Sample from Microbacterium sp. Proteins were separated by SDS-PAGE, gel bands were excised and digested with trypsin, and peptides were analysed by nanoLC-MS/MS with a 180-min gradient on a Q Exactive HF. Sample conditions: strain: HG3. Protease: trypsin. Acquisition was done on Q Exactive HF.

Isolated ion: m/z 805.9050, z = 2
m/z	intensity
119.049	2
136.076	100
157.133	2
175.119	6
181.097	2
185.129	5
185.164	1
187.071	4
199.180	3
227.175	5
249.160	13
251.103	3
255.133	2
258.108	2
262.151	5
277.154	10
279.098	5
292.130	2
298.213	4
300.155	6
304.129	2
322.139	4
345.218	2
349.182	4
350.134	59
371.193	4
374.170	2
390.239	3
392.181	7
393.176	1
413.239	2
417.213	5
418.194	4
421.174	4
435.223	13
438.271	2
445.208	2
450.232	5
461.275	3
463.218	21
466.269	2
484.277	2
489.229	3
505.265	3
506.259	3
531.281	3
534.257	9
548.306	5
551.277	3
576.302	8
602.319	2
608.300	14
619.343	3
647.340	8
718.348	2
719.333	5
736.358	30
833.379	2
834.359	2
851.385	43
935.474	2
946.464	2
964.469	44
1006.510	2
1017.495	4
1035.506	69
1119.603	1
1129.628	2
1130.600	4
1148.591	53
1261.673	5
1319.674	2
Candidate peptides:
* ADYILAIDQGTTSSR, 99%
Mods: none | Elemental formula: C68H111N19O26 | Monoisotopic mass: 1609.7948 Da | Precursor mass error: +0.4 ppm | Backbone bonds with an ion: 13 of 14 | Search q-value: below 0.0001 | From protein: Glycerol kinase GlpK (glpK, A0ACD4B1M4) | Protein positions: 2-16 | Precursor neutral mass: 1609.795 Da | Order taken from the database: A1-D2
Interpreted peaks:
- imm. Y, 136.076
- int LA-CO, 157.133
- y1, 175.119
- int LA, 185.129
- b2, 187.071
- int IL-CO, 199.180
- int IL, 227.175
- int YI-CO, 249.160
- int DY-CO, 251.103
- y2, 262.151
- int YI, 277.154
- int DY, 279.098
- int ILA, 298.213
- int AID, 300.155
- a3, 322.139
- y3, 349.182
- b3, 350.134
- int YIL, 390.239
- int DYI, 392.181
- int LAID, 413.239
- a4, 435.223
- b4-H2O, 445.208
- y4, 450.232
- int YILA, 461.275
- b4, 463.218
- int DYIL, 505.265
- y5-NH3, 534.257
- a5, 548.306
- y5, 551.277
- b5, 576.302
- y6, 608.300
- a6, 619.343
- b6, 647.340
- y7-H2O, 718.348
- y7-NH3, 719.333
- y7, 736.358
- y8-H2O, 833.379
- y8-NH3, 834.359
- y8, 851.385
- y9-H2O, 946.464
- y9, 964.469
- y10-H2O, 1017.495
- y10, 1035.506
- y11, 1148.591
- y12, 1261.673